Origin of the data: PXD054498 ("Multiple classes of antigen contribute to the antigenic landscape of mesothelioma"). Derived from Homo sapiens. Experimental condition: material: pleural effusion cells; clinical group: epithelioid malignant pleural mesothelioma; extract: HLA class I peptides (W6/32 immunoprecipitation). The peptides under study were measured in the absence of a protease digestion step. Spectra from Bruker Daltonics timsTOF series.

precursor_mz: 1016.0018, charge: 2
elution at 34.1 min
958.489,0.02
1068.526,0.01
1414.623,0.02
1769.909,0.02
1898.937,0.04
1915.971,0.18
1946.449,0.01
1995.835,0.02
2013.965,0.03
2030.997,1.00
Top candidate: DPKGNRIAQWQSFQLEGG
Certainty: toss-up
Could also be: none in contention
Neutral mass: 2029.989 Da
Ion assignments: precursor at 2030.997, y(17) at 1915.971, b(16) at 1898.937, y(17)^2 at 958.489, b(15) at 1769.909